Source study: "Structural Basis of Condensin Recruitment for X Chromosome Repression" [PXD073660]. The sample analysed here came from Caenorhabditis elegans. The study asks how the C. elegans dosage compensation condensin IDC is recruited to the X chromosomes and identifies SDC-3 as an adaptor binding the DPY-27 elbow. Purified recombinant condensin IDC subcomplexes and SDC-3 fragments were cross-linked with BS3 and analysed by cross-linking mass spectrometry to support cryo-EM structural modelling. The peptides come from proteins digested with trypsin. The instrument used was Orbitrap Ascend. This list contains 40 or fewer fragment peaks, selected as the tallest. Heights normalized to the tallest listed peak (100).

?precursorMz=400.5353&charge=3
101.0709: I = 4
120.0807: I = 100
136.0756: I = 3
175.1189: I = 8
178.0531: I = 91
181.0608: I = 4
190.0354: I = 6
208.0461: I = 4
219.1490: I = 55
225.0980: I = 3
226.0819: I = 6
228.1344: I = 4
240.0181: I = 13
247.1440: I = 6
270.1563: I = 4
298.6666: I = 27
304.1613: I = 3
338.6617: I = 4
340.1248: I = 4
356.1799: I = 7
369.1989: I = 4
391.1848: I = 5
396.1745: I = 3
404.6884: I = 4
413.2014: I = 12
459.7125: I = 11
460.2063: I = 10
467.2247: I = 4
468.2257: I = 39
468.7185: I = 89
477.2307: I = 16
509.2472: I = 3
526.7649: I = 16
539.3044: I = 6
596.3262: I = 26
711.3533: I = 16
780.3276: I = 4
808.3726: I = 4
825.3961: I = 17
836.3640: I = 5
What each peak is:
| m/z | ion |
|---|---|
| 175.1189 | y1 |
| 369.1989 | y2 |
| 539.3044 | y4 |
| 270.1563 | y4++ |
| 596.3262 | y5 |
| 298.6666 | y5++ |
| 711.3533 | y6 |
| 356.1799 | y6++ |
| 825.3961 | y7 |
| 413.2014 | y7++ |
| 477.2307 | y8++ |
| 526.7649 | y9++ |
| 247.1440 | b2 |
| 808.3726 | y7-NH3 |
| 404.6884 | y7-NH3++ |
| 468.2257 | y8-H2O++ |
| 468.7185 | y8-NH3++ |
| 219.1490 | a2 |
| 228.1344 | int VQ |
| 101.0709 | imm. Q |
| 120.0807 | imm. F |
Rank 1: FVQNDGGLH(cam)R, 90%
Error: -0.2 ppm
Matched intensity: 72%
Cleavages seen: 8 of 9
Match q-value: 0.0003
From protein: Condensin complex subunit 1 (dpy-28, Q9U2M1)
Residues: 1345-1354
Taxon: Caenorhabditis elegans
Measured neutral mass: 1198.584 Da
Order not fixed by the main ion series: G7-L8